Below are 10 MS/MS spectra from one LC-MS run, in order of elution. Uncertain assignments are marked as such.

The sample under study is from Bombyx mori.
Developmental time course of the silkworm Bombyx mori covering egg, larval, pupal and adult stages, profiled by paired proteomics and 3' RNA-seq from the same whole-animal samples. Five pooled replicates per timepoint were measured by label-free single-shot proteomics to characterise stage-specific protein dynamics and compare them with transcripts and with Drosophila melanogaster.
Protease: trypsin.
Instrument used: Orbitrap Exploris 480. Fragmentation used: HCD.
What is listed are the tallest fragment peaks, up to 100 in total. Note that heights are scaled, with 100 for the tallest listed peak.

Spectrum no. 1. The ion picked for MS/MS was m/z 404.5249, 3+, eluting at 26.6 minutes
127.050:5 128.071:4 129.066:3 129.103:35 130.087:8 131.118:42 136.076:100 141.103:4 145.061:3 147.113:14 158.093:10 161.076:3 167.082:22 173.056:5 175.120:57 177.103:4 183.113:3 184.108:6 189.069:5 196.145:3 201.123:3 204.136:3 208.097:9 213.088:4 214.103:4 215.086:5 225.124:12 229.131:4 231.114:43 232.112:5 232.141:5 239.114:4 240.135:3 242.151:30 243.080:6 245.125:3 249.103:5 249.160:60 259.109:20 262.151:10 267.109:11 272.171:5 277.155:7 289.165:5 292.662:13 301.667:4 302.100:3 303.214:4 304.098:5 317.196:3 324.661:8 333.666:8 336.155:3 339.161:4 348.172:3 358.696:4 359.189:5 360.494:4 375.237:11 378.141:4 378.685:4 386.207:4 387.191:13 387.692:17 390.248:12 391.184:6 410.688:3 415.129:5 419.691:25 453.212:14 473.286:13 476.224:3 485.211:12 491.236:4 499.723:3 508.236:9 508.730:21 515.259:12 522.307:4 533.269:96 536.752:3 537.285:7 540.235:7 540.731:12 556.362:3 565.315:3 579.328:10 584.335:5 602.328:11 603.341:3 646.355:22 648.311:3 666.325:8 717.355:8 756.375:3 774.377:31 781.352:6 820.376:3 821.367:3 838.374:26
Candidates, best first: {"LQMGDEM[Oxidation]SKR isolated at M+1": 0.99}
Mods: oxidation on M7
Calculated mass: 1209.5482 Da
Explained intensity: 32%
Bond coverage: 8 of 9
Matched peaks: 175.120 (y1+), 303.214 (y2+), 390.248 (y3+), 537.285 (y4+), 666.325 (y5+), 333.666 (y5++), 781.352 (y6+), 391.184 (y6++), 838.374 (y7+), 419.691 (y7++), 485.211 (y8++), 242.151 (b2+), 158.093 (y1-NH3+), 473.286 (y4-CH4SO+), 602.328 (y5-CH4SO+), 648.311 (y5-H2O+), 301.667 (y5-CH4SO++), 324.661 (y5-H2O++), 717.355 (y6-CH4SO+), 774.377 (y7-CH4SO+), 387.692 (y7-CH4SO++), 410.688 (y7-H2O++), 453.212 (y8-CH4SO++), 540.235 (y9-H2O++), 540.731 (y9-NH3++), 225.124 (b2-NH3+), 302.100 (internal GDE), 304.098 (internal MGD)

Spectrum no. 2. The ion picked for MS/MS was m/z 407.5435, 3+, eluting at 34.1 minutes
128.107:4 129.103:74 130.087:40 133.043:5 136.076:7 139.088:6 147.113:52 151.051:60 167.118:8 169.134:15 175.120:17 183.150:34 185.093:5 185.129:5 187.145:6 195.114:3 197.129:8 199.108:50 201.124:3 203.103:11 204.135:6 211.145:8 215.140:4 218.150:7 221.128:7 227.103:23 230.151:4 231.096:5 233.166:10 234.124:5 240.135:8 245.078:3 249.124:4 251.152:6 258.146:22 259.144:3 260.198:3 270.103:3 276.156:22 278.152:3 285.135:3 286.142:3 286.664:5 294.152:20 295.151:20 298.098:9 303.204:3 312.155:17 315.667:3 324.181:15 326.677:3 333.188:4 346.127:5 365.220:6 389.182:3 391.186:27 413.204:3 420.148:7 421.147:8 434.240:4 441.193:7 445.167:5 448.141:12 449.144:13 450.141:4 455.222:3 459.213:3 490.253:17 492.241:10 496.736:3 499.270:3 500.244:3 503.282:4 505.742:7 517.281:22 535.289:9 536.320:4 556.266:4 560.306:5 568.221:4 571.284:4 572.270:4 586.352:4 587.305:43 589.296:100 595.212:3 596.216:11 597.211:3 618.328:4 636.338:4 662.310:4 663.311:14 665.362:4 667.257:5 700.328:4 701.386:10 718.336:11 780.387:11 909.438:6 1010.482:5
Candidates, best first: {"PITEDEKNFK": 0.99}
Mods: none
Calculated mass: 1219.6085 Da
Explained intensity: 24%
Bond coverage: 6 of 9
Matched peaks: 147.113 (y1+), 536.320 (y4+), 665.362 (y5+), 333.188 (y5++), 780.387 (y6+), 909.438 (y7+), 455.222 (y7++), 1010.482 (y8+), 505.742 (y8++), 211.145 (b2+), 556.266 (b5+), 129.103 (y1-H2O+), 130.087 (y1-NH3+), 324.181 (y5-H2O++), 496.736 (y8-H2O++), 183.150 (a2+)

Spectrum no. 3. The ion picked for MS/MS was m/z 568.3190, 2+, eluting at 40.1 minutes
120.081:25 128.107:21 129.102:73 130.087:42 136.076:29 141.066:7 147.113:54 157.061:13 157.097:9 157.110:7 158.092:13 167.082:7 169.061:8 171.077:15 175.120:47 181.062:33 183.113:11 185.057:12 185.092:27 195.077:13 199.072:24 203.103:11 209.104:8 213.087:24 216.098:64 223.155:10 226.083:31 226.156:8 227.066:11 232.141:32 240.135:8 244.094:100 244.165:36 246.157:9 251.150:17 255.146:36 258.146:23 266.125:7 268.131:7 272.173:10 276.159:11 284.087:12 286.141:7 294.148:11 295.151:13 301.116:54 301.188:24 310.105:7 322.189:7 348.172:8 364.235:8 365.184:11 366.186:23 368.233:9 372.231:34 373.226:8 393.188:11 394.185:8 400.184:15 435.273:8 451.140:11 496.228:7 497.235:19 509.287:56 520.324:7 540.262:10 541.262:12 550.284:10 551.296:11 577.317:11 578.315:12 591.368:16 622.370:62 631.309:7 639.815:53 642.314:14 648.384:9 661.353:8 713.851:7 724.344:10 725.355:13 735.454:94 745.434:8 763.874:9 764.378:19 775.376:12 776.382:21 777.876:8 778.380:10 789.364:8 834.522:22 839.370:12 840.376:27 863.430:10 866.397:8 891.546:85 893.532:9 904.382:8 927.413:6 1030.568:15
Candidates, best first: {"NEGVIIHAGPK isolated at M+1": 0.99}
Mods: none
Calculated mass: 1133.6193 Da
Explained intensity: 49%
Bond coverage: 8 of 10
Matched peaks: 147.113 (y1+), 244.165 (y2+), 301.188 (y3+), 509.287 (y5+), 255.146 (y5++), 622.370 (y6+), 735.454 (y7+), 368.233 (y7++), 834.522 (y8+), 891.546 (y9+), 244.094 (b2+), 301.116 (b3+), 400.184 (b4+), 129.102 (y1-H2O+), 130.087 (y1-NH3+), 226.156 (y2-H2O+), 226.083 (b2-H2O+), 227.066 (b2-NH3+), 284.087 (b3-NH3+), 216.098 (a2+), 157.097 (internal GV), 209.104 (internal HA), 223.155 (internal IH-CO), 251.150 (internal IH), 266.125 (internal HAG), 268.131 (internal EGV-H2O), 286.141 (internal EGV), 322.189 (internal IHA), 364.235 (internal IIH), 435.273 (internal IIHA)

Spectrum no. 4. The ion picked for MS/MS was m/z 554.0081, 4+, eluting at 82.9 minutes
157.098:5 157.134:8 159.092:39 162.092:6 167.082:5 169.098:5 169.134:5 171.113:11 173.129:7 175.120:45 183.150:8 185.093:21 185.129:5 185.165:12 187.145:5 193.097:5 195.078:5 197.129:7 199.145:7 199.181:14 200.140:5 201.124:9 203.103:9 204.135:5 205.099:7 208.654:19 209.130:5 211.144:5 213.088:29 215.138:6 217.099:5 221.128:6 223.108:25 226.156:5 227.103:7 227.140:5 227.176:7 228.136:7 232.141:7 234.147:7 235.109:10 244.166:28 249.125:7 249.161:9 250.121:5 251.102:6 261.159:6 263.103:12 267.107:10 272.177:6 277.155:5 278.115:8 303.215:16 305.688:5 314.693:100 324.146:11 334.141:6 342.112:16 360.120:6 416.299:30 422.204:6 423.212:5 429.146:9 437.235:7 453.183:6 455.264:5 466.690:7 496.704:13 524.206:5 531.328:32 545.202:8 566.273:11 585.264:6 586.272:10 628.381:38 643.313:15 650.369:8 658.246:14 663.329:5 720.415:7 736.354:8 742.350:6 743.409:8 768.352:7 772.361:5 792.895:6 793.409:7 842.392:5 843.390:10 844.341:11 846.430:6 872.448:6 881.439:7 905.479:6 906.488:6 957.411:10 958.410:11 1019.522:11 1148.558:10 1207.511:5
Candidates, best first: {"ETM[Oxidation]SYLWHEFEDPDLKR isolated at M+1": 0.99}
Mods: oxidation on M3
Calculated mass: 2210.9943 Da
Explained intensity: 48%
Bond coverage: 12 of 16
Matched peaks: 175.120 (y1+), 303.215 (y2+), 416.299 (y3+), 208.654 (y3++), 531.328 (y4+), 628.381 (y5+), 314.693 (y5++), 743.409 (y6+), 872.448 (y7+), 1019.522 (y8+), 1148.558 (y9+), 643.313 (y10++), 736.354 (y11++), 792.895 (y12++), 200.140 (y3-NH3++), 305.688 (y5-H2O++), 566.273 (y9-NH3++), 213.088 (b2-H2O+), 360.120 (b3-H2O+), 203.103 (a2+), 223.108 (internal SY-CO), 249.161 (internal YL-CO), 251.102 (internal SY), 267.107 (internal HE), 277.155 (internal YL), 324.146 (internal WH), 159.092 (W immonium)

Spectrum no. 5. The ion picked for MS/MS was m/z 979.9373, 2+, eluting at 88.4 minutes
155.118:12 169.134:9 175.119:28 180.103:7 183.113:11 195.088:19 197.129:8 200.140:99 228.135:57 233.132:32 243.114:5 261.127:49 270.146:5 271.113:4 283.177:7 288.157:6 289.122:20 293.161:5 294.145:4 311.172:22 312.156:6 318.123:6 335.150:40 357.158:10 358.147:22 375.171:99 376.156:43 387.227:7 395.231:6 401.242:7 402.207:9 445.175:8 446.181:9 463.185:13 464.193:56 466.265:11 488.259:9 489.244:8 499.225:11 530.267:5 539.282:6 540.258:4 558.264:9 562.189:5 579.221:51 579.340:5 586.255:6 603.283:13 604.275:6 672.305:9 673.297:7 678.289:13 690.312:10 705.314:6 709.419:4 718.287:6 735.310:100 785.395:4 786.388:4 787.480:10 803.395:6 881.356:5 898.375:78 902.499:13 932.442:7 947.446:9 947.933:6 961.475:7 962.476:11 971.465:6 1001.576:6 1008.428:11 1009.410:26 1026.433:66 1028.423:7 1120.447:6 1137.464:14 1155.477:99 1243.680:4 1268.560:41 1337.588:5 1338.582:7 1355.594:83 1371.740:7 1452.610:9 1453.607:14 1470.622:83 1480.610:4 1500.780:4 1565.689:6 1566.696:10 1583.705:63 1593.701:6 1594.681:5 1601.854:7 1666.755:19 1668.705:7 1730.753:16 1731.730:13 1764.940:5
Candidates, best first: {"NIM[Oxidation]LDSLEQYGVDEC[Carbamidomethyl]R isolated at M+1": 0.99}
Mods: oxidation on M3 and carbamidomethylation on C15
Calculated mass: 1956.8557 Da
Explained intensity: 78%
Bond coverage: 14 of 15
Matched peaks: 175.119 (y1+), 335.150 (y2+), 464.193 (y3+), 579.221 (y4+), 678.289 (y5+), 735.310 (y6+), 898.375 (y7+), 1026.433 (y8+), 1155.477 (y9+), 1268.560 (y10+), 1355.594 (y11+), 1470.622 (y12+), 1583.705 (y13+), 1730.753 (y14+), 228.135 (b2+), 375.171 (b3+), 488.259 (b4+), 603.283 (b5+), 690.312 (b6+), 803.395 (b7+), 932.442 (b8+), 318.123 (y2-NH3+), 446.181 (y3-H2O+), 562.189 (y4-NH3+), 718.287 (y6-NH3+), 881.356 (y7-NH3+), 1008.428 (y8-H2O+), 1009.410 (y8-NH3+), 1137.464 (y9-H2O+), 1337.588 (y11-H2O+), 1452.610 (y12-H2O+), 1565.689 (y13-H2O+), 311.172 (b3-CH4SO+), 357.158 (b3-H2O+), 358.147 (b3-NH3+), 539.282 (b5-CH4SO+), 586.255 (b5-NH3+), 672.305 (b6-H2O+), 785.395 (b7-H2O+), 200.140 (a2+), 233.132 (internal IM[Oxidation]-CO), 261.127 (internal IM[Oxidation]), 376.156 (internal M[Oxidation]LD), 463.185 (internal M[Oxidation]LDS), 1338.582 (y11-H2O+ isotope), 1453.607 (y12-H2O+ isotope), 1566.696 (y13-H2O+ isotope)

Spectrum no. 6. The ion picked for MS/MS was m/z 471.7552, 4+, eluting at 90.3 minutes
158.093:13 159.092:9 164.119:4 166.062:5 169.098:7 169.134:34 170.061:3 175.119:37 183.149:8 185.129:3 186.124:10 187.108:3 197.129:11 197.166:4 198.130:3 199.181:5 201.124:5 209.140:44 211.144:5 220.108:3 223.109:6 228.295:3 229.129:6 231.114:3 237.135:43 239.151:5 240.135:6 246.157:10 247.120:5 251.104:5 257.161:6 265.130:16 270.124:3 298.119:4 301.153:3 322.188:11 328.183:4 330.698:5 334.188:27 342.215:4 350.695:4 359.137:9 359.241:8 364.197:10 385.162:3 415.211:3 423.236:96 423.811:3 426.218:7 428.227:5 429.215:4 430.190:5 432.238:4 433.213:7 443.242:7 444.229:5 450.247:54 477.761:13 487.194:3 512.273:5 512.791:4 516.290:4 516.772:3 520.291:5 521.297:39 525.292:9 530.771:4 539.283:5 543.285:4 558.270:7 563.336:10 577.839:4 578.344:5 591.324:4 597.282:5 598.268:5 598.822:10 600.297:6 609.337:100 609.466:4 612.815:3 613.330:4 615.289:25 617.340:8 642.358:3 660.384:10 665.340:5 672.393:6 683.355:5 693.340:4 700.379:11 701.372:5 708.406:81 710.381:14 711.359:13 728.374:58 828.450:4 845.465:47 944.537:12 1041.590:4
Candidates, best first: {"DGKEIVK[Carbamidomethyl]SYFPIQFR": 0.30, "something else": 0.70}
Matched peaks: 175.119 (y1+), 322.188 (y2+), 450.247 (y3+), 563.336 (y4+), 660.384 (y5+), 330.698 (y5++), 301.153 (b3+), 430.190 (b4+), 543.285 (b5+), 642.358 (b6+), 539.283 (b9++), 612.815 (b10++), 158.093 (y1-NH3+), 432.238 (y3-H2O+), 433.213 (y3-NH3+), 613.330 (y9-NH3++), 530.771 (b9-NH3++)

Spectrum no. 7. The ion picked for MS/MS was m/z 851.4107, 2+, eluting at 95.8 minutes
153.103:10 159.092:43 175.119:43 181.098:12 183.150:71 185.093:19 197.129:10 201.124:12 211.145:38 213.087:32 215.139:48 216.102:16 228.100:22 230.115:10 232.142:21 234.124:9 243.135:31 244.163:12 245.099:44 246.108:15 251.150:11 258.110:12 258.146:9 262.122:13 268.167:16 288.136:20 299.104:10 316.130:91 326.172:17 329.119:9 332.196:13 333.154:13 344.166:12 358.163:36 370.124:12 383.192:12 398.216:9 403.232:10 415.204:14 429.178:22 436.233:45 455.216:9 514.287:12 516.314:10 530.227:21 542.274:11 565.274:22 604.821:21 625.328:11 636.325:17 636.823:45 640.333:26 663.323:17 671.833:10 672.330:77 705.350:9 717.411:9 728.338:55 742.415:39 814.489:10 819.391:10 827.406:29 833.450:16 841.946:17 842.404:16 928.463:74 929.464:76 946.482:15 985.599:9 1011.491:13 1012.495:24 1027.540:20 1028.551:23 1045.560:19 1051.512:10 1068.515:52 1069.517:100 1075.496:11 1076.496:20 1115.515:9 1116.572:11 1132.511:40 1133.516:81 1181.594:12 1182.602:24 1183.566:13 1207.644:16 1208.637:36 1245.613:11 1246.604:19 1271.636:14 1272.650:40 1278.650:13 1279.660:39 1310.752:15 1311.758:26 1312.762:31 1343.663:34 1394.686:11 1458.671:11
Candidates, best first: {"LEDPLGM[Oxidation]TVYEGFGR isolated at M+2": 0.99}
Mods: oxidation on M7
Calculated mass: 1698.7923 Da
Explained intensity: 46%
Bond coverage: 12 of 14
Matched peaks: 175.119 (y1+), 232.142 (y2+), 436.233 (y4+), 565.274 (y5+), 728.338 (y6+), 827.406 (y7+), 928.463 (y8+), 1075.496 (y9+), 1132.511 (y10+), 1245.613 (y11+), 671.833 (y12++), 243.135 (b2+), 358.163 (b3+), 455.216 (b4+), 625.328 (b6+), 1011.491 (y9-CH4SO+), 1068.515 (y10-CH4SO+), 1181.594 (y11-CH4SO+), 1278.650 (y12-CH4SO+), 663.323 (y12-NH3++), 215.139 (a2+), 262.122 (internal GFG), 268.167 (internal PLG), 326.172 (internal DPL), 383.192 (internal DPLG), 415.204 (internal PLGM[Oxidation]), 672.330 (y12++ isotope), 929.464 (y8+ isotope), 1012.495 (y9-CH4SO+ isotope), 1069.517 (y10-CH4SO+ isotope), 1076.496 (y9+ isotope), 1133.516 (y10+ isotope), 1182.602 (y11-CH4SO+ isotope), 1279.660 (y12-CH4SO+ isotope)

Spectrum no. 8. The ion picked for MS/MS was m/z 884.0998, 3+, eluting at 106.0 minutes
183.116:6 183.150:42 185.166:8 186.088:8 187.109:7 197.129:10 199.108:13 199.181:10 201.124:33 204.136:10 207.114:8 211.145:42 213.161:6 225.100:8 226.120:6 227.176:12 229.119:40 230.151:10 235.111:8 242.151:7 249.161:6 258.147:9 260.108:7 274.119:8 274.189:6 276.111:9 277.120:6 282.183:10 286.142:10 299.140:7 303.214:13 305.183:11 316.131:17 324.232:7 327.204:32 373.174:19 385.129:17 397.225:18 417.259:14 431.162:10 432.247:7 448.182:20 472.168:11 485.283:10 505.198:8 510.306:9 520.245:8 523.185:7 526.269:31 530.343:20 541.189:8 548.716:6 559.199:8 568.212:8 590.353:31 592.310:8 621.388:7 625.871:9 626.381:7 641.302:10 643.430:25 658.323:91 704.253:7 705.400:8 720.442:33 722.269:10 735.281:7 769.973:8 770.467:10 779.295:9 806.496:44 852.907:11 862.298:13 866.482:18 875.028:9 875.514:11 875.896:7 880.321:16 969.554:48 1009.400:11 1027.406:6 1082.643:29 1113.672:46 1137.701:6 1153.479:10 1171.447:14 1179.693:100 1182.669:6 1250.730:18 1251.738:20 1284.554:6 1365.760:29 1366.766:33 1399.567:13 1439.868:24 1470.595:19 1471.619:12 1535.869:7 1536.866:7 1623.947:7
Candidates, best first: {"SC[Carbamidomethyl]HSSYGTFSGLDAPLYYLINKR isolated at M+1": 0.99}
Mods: carbamidomethylation on C2
Calculated mass: 2648.2693 Da
Explained intensity: 43%
Bond coverage: 19 of 22
Matched peaks: 303.214 (y2+), 417.259 (y3+), 530.343 (y4+), 643.430 (y5+), 806.496 (y6+), 969.554 (y7+), 485.283 (y7++), 1082.643 (y8+), 1179.693 (y9+), 590.353 (y9++), 1250.730 (y10+), 625.871 (y10++), 1365.760 (y11+), 1535.869 (y13+), 385.129 (b3+), 472.168 (b4+), 559.199 (b5+), 722.269 (b6+), 779.295 (b7+), 880.321 (b8+), 1027.406 (b9+), 1171.447 (b11+), 1284.554 (b12+), 1399.567 (b13+), 1470.595 (b14+), 541.189 (b5-H2O+), 704.253 (b6-H2O+), 1009.400 (b9-H2O+), 505.198 (b9-H2O++), 548.716 (b10-H2O++), 258.147 (internal SGL), 282.183 (internal APL), 286.142 (internal GLD), 373.174 (internal SGLD), 1251.738 (y10+ isotope), 1366.766 (y11+ isotope), 1536.866 (y13+ isotope)

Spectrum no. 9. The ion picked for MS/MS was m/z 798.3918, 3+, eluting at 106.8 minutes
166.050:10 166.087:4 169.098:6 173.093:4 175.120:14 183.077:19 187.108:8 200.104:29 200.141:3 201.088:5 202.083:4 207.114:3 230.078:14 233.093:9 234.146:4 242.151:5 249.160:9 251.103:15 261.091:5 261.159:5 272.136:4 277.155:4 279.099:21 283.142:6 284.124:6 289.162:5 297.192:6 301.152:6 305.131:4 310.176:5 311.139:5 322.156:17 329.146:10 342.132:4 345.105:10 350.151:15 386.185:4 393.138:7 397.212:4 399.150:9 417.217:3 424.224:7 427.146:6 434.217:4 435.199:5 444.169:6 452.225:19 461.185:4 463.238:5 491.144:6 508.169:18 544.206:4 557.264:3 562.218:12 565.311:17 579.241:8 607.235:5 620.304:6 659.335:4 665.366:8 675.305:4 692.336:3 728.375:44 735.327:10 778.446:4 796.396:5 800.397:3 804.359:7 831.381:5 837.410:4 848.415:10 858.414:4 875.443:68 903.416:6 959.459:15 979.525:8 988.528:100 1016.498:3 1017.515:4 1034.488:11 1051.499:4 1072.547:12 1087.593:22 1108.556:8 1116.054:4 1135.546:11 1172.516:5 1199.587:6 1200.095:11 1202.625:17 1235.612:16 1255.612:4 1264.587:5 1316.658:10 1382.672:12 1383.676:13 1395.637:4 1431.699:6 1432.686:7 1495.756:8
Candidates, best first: {"VM[Oxidation]GLLEDGPEN[Deamidated]LESNINQLYK": 0.50, "something else": 0.50}
Matched peaks: 310.176 (y2+), 665.366 (y5+), 778.446 (y6+), 979.525 (y8+), 1108.556 (y9+), 417.217 (b4+), 659.335 (b6+), 831.381 (b8+), 1172.516 (b11+)

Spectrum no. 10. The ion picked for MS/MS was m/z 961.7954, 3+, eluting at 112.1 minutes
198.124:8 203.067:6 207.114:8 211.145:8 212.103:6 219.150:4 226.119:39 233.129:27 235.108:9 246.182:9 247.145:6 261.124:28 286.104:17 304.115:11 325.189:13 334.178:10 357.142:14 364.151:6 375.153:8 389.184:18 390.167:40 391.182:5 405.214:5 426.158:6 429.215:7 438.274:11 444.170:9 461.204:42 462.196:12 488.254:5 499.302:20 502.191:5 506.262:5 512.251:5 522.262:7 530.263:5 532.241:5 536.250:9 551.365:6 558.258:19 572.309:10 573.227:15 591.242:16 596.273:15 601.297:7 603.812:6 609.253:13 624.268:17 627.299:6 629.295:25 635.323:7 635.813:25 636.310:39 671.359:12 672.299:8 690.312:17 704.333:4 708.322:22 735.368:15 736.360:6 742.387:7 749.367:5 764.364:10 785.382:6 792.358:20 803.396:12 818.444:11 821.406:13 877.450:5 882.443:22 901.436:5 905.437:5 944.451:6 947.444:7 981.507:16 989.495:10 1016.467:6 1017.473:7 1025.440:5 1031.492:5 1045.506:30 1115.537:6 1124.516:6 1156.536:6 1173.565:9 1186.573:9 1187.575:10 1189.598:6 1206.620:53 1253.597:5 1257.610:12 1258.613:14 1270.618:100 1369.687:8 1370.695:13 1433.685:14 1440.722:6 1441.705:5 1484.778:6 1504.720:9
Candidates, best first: {"SDTASFVLPAPYEAYPQYFVNM[Oxidation]EVK isolated at M+1": 0.99}
Mods: oxidation on M22
Calculated mass: 2881.3520 Da
Explained intensity: 63%
Bond coverage: 17 of 24
Matched peaks: 246.182 (y2+), 522.262 (y4+), 636.310 (y5+), 735.368 (y6+), 882.443 (y7+), 1045.506 (y8+), 1173.565 (y9+), 1270.618 (y10+), 635.813 (y10++), 1433.685 (y11+), 1504.720 (y12+), 947.444 (y15++), 1031.492 (y17++), 203.067 (b2+), 304.115 (b3+), 375.153 (b4+), 609.253 (b6+), 708.322 (b7+), 821.406 (b8+), 989.495 (b10+), 572.309 (y5-CH4SO+), 818.444 (y7-CH4SO+), 981.507 (y8-CH4SO+), 1156.536 (y9-NH3+), 1206.620 (y10-CH4SO+), 1253.597 (y10-NH3+), 603.812 (y10-CH4SO++), 627.299 (y10-NH3++), 1369.687 (y11-CH4SO+), 1440.722 (y12-CH4SO+), 286.104 (b3-H2O+), 357.142 (b4-H2O+), 444.170 (b5-H2O+), 591.242 (b6-H2O+), 690.312 (b7-H2O+), 803.396 (b8-H2O+), 334.178 (internal SFV), 364.151 (internal YEA), 389.184 (internal YPQ), 390.167 (internal PYE), 405.214 (internal ASFV), 429.215 (internal PAPY), 461.204 (internal APYE), 536.250 (internal PQYF), 558.258 (internal PAPYE), 624.268 (internal PYEAY), 629.295 (internal PAPYEA), 635.323 (internal PQYFV), 749.367 (internal PQYFVN), 1370.695 (y11-CH4SO+ isotope)